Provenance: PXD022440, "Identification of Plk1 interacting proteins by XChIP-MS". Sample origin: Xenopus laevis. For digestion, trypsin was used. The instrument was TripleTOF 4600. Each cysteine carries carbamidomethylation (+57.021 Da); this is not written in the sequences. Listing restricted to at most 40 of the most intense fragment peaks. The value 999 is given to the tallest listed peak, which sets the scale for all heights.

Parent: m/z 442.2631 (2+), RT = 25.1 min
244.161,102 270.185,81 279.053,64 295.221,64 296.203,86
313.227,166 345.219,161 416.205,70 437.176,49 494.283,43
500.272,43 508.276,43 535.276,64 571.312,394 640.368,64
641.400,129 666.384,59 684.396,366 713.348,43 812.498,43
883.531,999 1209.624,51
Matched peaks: 244.161 [y2], 345.219 [y3], 571.312 [y5], 684.396 [y6], 812.498 [y7], 313.227 [b3], 640.368 [b6], 666.384 [y6-18], 296.203 [b3-17], 883.531 [parent]
Likeliest peptide: AKLPETPK
Reliability: 90%
Formula: C40H70N10O12
Theoretical neutral mass: 882.5175 Da
Share of listed intensity explained: 77%
Bond coverage: 5 of 7
Measured neutral mass: 882.512 Da